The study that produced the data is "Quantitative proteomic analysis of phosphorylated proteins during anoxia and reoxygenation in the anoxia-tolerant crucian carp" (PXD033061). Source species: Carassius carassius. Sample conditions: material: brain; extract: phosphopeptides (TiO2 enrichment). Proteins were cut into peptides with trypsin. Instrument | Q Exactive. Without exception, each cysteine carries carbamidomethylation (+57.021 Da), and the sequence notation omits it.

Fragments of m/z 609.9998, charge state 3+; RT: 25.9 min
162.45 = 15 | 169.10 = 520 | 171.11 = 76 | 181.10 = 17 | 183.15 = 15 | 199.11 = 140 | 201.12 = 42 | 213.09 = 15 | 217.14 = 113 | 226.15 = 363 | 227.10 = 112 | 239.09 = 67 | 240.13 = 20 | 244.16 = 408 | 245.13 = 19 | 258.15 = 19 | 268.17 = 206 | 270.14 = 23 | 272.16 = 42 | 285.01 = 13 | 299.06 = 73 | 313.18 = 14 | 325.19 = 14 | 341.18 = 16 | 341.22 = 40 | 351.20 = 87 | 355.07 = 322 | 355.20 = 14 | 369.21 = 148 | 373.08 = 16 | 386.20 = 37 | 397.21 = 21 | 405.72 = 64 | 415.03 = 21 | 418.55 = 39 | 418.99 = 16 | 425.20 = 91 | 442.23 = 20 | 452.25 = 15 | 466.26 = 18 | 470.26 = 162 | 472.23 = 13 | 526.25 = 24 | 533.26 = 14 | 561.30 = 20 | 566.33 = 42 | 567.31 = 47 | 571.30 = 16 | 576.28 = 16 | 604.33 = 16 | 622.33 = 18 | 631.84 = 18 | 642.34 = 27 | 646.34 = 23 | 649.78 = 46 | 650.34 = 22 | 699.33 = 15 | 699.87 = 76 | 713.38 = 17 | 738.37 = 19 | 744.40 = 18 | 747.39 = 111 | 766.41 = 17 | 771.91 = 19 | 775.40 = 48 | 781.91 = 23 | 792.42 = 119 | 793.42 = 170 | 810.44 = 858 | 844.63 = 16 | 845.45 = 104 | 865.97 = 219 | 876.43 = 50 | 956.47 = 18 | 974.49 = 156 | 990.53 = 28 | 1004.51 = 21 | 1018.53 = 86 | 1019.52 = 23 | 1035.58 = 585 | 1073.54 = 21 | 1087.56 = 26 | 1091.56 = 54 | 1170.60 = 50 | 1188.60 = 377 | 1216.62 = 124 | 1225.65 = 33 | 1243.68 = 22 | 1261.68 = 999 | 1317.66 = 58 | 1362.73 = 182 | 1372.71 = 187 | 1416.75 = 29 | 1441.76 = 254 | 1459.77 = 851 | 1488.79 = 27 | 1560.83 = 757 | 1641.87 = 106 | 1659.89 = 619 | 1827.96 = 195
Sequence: PAVTPTPEPKPAATPEPK
Match probability: 0.99
Other contenders: nothing close
PTMs: none
Elemental formula: C83H134N20O26
Calculated monoisotopic mass: 1826.9778 Da
Error: -0.1 ppm
Explained intensity: 74%
Cleavages seen: 13 of 17
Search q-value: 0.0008
Measured neutral mass: 1826.978 Da
Peaks accounted for: 1261.68 [y12+]; 810.44 [y8+]; 1459.77 [y14+]; 1560.83 [y15+]; 1659.89 [y16+]; 1035.58 [y10+]; 169.10 [b2+]; 244.16 [y2+]; 226.15 [y2-H2O+]; 1441.76 [y14-H2O+]; 865.97 [y17++]; 268.17 [b3+]; 1362.73 [y13+]; 793.42 [b8+]; 470.26 [y4+]; 369.21 [b4+]; 199.11 [int(TP)]; 792.42 [y8-H2O+]; 227.10 [int(PE)]; 1641.87 [y16-H2O+]; 425.20 [int(PTPE)]; 351.20 [b4-H2O+]; 171.11 [int(AV)]; 405.72 [y8++]; 775.40 [b8-H2O+]; 567.31 [b6+]; 566.33 [int(PKPAAT)]; 201.12 [int(VT)]; 272.16 [int(AVT)]; 341.22 [a4+]; 642.34 [y6+]; 270.14 [int(ATP)]; 1243.68 [y12-H2O+]; 397.21 [y8-NH3++]; 240.13 [int(PAA)]; 771.91 [y15-H2O++]; 466.26 [b5+]; 622.33 [y12-H2O++]; 713.38 [y7+]; 181.10 [int(TP-H2O)]; 604.33 [parent-NH3+++]; 571.30 [y5+]; 341.18 [int(PAAT)]; 452.25 [y4-H2O+]; 355.20 [y3-H2O+]